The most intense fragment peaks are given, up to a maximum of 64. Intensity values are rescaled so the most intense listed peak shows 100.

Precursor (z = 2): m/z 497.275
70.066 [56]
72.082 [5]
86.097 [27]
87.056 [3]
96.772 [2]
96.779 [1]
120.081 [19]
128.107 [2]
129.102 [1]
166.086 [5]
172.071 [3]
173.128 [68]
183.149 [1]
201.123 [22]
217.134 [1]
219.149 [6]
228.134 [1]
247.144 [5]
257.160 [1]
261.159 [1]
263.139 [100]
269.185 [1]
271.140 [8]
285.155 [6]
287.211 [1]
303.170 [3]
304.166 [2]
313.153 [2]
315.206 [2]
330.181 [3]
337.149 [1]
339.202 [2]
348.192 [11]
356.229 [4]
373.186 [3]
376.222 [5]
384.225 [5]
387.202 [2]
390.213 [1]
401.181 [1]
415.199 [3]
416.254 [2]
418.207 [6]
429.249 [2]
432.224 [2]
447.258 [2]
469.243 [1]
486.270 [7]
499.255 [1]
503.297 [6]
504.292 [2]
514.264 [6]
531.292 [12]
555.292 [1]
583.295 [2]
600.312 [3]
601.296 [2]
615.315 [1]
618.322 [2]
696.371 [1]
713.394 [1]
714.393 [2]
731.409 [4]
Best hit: SIFVGNLPF
Match confidence: 99%
Mods: none
Formula: C49H72N10O12
Bond coverage: 6 of 8
Observed mass: 992.535 Da
Peptide ends: one end was not made by the enzyme
Order not fixed by the main ion series: S1-I2, G5-N6
Peak assignments:
y1: 166.09
y2: 263.14
y3: 376.22
b2: 201.12
b3: 348.19
b4: 447.26
b6: 618.32
b7: 731.41
b3-H2O: 330.18
b4-H2O: 429.25
b5-H2O: 486.27
b6-H2O: 600.31
b6-NH3: 601.30
b7-H2O: 713.39
a2: 173.13
internal GN: 172.07
internal FV-CO: 219.15
internal NL: 228.13
internal FV: 247.14
internal IF: 261.16
internal VGN: 271.14
internal GNL: 285.16
internal FVG: 304.17
internal VGNL: 384.23
internal FVGN: 418.21
imm(P): 70.07
imm(V): 72.08
imm(L/I): 86.10
imm(N): 87.06
imm(F): 120.08

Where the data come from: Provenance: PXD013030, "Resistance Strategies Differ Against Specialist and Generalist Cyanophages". The sample: organism: Synechococcus; treatment: cyanophage infection. Protease used: trypsin. MS instrument: Q Exactive | fragmentation: HCD.